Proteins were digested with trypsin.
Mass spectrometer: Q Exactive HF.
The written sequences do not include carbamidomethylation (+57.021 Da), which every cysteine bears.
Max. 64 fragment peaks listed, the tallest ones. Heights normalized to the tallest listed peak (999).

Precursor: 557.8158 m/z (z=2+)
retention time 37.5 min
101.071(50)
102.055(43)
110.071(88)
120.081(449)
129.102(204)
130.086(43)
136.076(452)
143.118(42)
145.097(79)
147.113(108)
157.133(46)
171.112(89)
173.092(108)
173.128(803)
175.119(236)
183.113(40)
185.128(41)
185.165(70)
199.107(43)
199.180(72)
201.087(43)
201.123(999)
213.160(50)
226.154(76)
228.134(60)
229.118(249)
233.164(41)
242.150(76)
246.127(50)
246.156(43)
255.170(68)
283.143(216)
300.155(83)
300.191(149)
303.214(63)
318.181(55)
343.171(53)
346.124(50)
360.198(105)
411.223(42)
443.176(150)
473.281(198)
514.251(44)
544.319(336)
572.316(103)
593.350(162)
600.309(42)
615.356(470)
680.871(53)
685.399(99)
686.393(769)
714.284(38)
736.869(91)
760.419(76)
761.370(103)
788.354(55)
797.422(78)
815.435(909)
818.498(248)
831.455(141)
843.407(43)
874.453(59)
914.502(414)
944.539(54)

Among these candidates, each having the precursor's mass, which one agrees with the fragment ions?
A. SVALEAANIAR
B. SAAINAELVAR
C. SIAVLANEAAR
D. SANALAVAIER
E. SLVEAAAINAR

The answer is E, SLVEAAAINAR. b and y ions matched in the spectrum: 5 for A, 2 for B, 4 for C, 1 for D and 11 for E.

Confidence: high
Peak annotations:
- Imm-E, 102.055
- internal AI-CO, 157.133
- internal EA-CO, 173.092
- a2, 173.128
- y1, 175.119
- b2-H2O, 183.113
- internal AI, 185.128
- internal LV-CO, 185.165
- internal EA, 201.087
- b2, 201.123
- internal LV, 213.160
- internal IN, 228.134
- internal VE, 229.118
- y2, 246.156
- internal VEA, 300.155
- b3, 300.191
- y3-NH3, 343.171
- y3, 360.198
- b4-H2O, 411.223
- y4, 473.281
- y5, 544.319
- y6, 615.356
- y7, 686.393
- y8-H2O, 797.422
- y8, 815.435
- y9, 914.502